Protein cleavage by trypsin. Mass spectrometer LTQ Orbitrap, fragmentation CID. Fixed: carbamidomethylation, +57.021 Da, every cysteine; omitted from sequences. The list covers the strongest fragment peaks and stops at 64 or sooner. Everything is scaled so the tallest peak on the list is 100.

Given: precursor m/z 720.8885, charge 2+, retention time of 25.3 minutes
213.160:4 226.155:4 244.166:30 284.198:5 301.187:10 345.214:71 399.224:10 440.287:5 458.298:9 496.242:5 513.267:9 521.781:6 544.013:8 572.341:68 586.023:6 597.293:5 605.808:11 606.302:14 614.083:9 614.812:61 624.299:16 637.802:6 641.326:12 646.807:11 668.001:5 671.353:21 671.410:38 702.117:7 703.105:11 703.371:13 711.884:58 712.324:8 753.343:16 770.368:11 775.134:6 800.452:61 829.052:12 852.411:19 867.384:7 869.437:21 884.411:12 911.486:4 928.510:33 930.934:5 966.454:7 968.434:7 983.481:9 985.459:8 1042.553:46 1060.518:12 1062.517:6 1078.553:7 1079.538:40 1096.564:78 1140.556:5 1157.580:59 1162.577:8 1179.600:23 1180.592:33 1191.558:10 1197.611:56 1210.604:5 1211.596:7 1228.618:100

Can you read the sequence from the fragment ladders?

With a charge of 2+, the precursor at m/z 720.8885 amounts to 1439.762 Da as a neutral molecule.

With water plus a proton (19.018) as the starting point, the y ladder from the C-terminus reads:
y2 244.166: +225.148 = a gap that could be K + P
y3 345.214: +101.048 = T
y4 458.298: +113.084 = L/I
y5 572.341: +114.043 = N
y6 671.410: +99.069 = V
y7 800.452: +129.042 = E
y8 928.510: +128.058 = Q
y9 1042.553: +114.043 = N
y10 1157.580: +115.027 = D
y11 1228.618: +71.038 = A
Step from the last y ion to MH+: 212.15 = a gap that could be L/I + V

b ladder, read from the N-terminal end, beginning with a proton (1.007):
b2 213.160: +212.153 = a gap that could be L/I + V
b3 284.198: +71.038 = A
b4 399.224: +115.026 = D
b5 513.267: +114.043 = N
b6 641.326: +128.059 = Q
b7 770.368: +129.042 = E
b8 869.437: +99.069 = V
b9 983.481: +114.044 = N
b10 1096.564: +113.083 = L/I
b11 1197.611: +101.047 = T
From the final b ion to the whole peptide (MH+ minus water): 225.15 = a gap that could be K + P

From these steps alone: [gap 212.153]ADNQEVNLT[gap 225.148]. Leu and Ile weigh the same, so both are written L.

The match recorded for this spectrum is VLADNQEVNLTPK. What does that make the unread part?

212.153 = VL (calculated 212.152)
225.148 = PK (calculated 225.148)
Its calculated mass is 1439.762 Da, and the precursor gives 1439.762.

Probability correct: 0.99
Explained peaks: 244.166 y2; 345.214 y3; 458.298 y4; 572.341 y5; 671.410 y6; 800.452 y7; 928.510 y8; 1042.553 y9; 521.781 y9^2+; 1157.580 y10; 1228.618 y11; 614.812 y11^2+; 671.353 y12^2+; 213.160 b2; 284.198 b3; 399.224 b4; 513.267 b5; 641.326 b6; 770.368 b7; 869.437 b8; 983.481 b9; 1096.564 b10; 1197.611 b11; 226.155 y2-H2O; 440.287 y4-H2O; 911.486 y8-NH3; 1140.556 y10-NH3; 1210.604 y11-H2O; 1211.596 y11-NH3; 605.808 y11-H2O^2+; 606.302 y11-NH3^2+; 496.242 b5-NH3; 624.299 b6-NH3; 753.343 b7-NH3; 852.411 b8-NH3; 966.454 b9-NH3; 1078.553 b10-H2O; 1079.538 b10-NH3; 1179.600 b11-H2O; 1180.592 b11-NH3; 711.884 p-H2O^2+